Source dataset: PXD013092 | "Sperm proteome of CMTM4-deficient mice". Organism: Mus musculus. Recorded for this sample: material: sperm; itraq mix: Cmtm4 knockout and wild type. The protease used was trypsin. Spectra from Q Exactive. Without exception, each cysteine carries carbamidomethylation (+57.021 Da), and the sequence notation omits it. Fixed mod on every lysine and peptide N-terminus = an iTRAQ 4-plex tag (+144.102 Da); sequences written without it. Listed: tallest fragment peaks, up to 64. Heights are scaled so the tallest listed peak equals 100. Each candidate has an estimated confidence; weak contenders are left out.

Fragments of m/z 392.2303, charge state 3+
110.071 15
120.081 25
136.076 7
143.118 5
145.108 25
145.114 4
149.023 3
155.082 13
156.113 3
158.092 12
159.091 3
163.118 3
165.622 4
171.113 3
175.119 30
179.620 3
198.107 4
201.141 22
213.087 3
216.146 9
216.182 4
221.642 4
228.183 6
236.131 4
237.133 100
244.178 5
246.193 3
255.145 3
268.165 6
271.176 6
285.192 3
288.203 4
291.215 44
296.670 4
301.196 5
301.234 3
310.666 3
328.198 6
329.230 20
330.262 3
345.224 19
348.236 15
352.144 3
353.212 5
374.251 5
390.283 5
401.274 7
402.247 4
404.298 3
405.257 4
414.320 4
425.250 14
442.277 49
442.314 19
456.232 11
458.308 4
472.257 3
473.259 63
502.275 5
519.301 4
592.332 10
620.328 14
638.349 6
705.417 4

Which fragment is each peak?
{"175.119": "y1 +R", "288.203": "y2 +L", "345.224": "y3 +G", "442.277": "y4 +P", "221.642": "y4++", "179.620": "b2++ +RG", "473.259": "b3 +D", "237.133": "b3++", "620.328": "b4 +F", "310.666": "b4++", "158.092": "y1-NH3", "271.176": "y2-NH3", "328.198": "y3-NH3", "425.250": "y4-NH3", "456.232": "b3-NH3", "592.332": "a4", "143.118": "int(GL-CO)", "155.082": "int(PG)", "171.113": "int(GL)", "268.165": "int(IPG)", "120.081": "immonium F", "145.108": "cleaved tag"}

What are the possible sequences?
RGDFIPGLR
Chance of being right: 0.99